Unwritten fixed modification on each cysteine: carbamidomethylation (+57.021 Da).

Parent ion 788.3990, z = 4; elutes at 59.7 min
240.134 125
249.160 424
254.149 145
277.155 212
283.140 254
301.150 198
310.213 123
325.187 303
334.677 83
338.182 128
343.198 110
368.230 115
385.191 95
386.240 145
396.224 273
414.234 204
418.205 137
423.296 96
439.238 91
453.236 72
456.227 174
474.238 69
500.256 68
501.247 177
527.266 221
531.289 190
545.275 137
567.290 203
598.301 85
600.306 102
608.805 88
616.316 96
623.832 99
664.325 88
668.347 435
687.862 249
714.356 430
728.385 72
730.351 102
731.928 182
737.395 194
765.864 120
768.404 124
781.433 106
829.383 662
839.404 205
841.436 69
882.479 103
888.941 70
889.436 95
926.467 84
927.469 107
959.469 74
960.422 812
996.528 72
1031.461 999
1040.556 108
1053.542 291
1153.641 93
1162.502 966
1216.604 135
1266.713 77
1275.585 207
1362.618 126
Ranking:
* YLEKPHHVEIQVFADQYGNTIHLNER, probability 99%
Calculated mass: 3149.5683 Da | Precursor mass error: -0.4 ppm | Bonds covered: 17 of 25 | From protein: Propionyl-CoA carboxylase, alpha subunit (pccA, Q1DDA2) | Observed mass: 3149.567 Da | Residues the ladder does not order: Y1-L2, E3-H6, V8-E9, D15-Q16, N24-R26
Explained peaks:
* 249.160 = a2
* 277.155 = b2
* 334.677 = y5 2+
* 418.205 = y3
* 453.236 = b7 2+
* 531.289 = y4
* 567.290 = b9 2+
* 608.805 = y10 2+
* 623.832 = b10 2+
* 664.325 = y11-NH3 2+
* 668.347 = y5
* 687.862 = b11 2+
* 728.385 = b12-H2O 2+
* 730.351 = y12 2+
* 737.395 = b12 2+
* 765.864 = y13 2+
* 768.404 = b6
* 781.433 = y6
* 839.404 = y14 2+
* 882.479 = y7
* 888.941 = y15 2+
* 889.436 = y15 2+ M+1
* 959.469 = b16-NH3 2+
* 996.528 = y8
* 1053.542 = y9
* 1216.604 = y10

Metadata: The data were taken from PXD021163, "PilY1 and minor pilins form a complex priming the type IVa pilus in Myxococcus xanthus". The material is from Myxococcus xanthus DK 1622. Experimental condition: strain: DK1622 derivative. Peptides were generated by digestion with trypsin. The peptides were measured on Q Exactive.